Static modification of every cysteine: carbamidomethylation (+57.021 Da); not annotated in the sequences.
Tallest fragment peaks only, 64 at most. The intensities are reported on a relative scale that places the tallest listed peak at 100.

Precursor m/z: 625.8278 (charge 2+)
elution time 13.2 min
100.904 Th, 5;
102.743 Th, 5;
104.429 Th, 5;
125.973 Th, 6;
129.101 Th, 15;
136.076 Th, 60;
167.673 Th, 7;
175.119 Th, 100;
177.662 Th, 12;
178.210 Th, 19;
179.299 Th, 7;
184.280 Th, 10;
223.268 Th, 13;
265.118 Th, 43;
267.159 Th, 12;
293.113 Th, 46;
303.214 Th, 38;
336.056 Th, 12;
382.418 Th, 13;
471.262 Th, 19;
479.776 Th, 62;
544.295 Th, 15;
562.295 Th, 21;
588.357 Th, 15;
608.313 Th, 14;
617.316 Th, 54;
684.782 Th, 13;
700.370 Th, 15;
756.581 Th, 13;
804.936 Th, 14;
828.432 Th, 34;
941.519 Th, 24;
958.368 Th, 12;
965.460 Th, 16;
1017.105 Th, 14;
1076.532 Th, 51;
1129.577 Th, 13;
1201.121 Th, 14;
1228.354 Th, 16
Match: YEIQEREKR
Confidence: 0.99
Other candidates: none
PTMs: none
Chemical formula: C53H87N17O18
Calculated monoisotopic mass: 1249.6415 Da
Error: -0.4 ppm
Matched intensity: 66%
Cleavages seen: 5 of 8
Stretches of unproven order: I3-E5, R6-E7
Interpreted peaks:
175.119,y(1)+ +R
303.214,y(2)+ +K
588.357,y(4)+ +RE
479.776,y(7)++ +IQE
544.295,y(8)++ +E
293.113,b(2)+ +YE
1076.532,b(8)+
700.370,y(5)-NH3+
828.432,y(6)-NH3+
941.519,y(7)-NH3+
471.262,y(7)-NH3++
265.118,a(2)+
617.316,precursor-NH3++
136.076,immonium Y

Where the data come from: Experimental condition: run type: standard. Fragmented using HCD. Sample: chemically synthesised peptides.